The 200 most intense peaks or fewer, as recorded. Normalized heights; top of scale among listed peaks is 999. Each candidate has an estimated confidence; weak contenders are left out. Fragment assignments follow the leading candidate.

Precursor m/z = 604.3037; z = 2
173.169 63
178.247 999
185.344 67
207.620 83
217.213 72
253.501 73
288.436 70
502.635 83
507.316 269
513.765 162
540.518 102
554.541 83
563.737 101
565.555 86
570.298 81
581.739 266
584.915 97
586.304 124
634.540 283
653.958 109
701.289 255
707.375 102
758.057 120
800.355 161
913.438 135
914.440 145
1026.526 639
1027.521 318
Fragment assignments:
m/z 1026.526: b10
m/z 1027.521: b10 isotope
m/z 507.316: y4
m/z 701.289: b7
m/z 800.355: b8
m/z 914.440: b9 isotope
m/z 913.438: b9
Match: EADGAAWVLLY
Probability correct: 90%
Chemical formula: C57H82N12O17; Theoretical neutral mass: 1206.5921 Da; Mass error: +0.6 ppm; Matched intensity: 37%; Cleavages seen: 4 of 10; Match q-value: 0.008; Measured neutral mass: 1206.593 Da; Residues the ladder does not order: E1-W7

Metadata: The sample is from Homo sapiens. Sample details: material: CD34-enriched hematopoietic progenitor cells from mobilized blood; clinical group: benign (no hematological malignancy); extract: HLA class I peptides (W6/32 immunoaffinity); method: nano-LC-MS/MS, Orbitrap Fusion Lumos, CID, positive. Digestion: none; peptides measured without protease treatment. The fragments were produced by CID.